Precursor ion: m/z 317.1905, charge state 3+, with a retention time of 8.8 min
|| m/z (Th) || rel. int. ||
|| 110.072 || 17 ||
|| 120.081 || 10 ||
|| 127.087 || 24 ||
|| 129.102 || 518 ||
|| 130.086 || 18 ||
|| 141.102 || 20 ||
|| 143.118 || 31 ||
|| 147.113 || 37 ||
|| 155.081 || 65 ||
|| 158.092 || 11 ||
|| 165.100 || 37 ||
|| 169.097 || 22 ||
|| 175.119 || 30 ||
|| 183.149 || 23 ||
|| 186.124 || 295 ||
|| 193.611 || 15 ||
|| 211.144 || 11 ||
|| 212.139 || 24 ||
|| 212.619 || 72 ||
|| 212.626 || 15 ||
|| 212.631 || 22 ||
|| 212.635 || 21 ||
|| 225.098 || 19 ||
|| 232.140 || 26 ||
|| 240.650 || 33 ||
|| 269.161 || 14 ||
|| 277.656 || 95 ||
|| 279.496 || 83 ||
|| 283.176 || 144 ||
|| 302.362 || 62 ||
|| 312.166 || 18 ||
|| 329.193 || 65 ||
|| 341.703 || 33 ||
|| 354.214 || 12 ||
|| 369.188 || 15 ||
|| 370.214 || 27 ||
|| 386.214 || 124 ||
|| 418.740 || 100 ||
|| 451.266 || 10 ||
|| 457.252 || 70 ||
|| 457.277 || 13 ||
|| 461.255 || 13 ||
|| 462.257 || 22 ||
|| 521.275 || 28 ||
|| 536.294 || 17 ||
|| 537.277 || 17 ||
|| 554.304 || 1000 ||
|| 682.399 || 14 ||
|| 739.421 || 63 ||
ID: LPGKPAGPGR
Match probability: 0.99
Mods: none | Elemental formula: C42H72N14O11 | Mass error: -0.9 ppm | Matched intensity: 71% | Bonds covered: 9 of 9 | Observed mass: 948.550 Da
Ions assigned: [(554.304, "y6"), (186.124, "internal-GK"), (283.176, "internal-PGK"), (386.214, "y4"), (418.740, "y9^2"), (277.656, "y6^2"), (279.496, "y9^3"), (457.252, "y5"), (329.193, "y3"), (155.081, "internal-PG"), (739.421, "y8"), (165.100, "y3^2"), (341.703, "y7^2"), (175.119, "y1"), (370.214, "y8^2"), (232.140, "y2"), (127.087, "internal-PG-28"), (183.149, "a2"), (169.097, "internal-PA"), (141.102, "internal-PA-28"), (312.166, "y3-17"), (537.277, "y6-17"), (369.188, "y4-17"), (193.611, "y4^2"), (682.399, "y7"), (354.214, "internal-GKPA"), (158.092, "y1-17"), (211.144, "b2"), (451.266, "internal-PGKPA")]

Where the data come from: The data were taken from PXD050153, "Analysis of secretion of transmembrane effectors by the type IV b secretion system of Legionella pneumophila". The biological material was derived from Legionella pneumophila. The peptides result from digestion with trypsin. Spectra were recorded on Q Exactive using HCD fragmentation.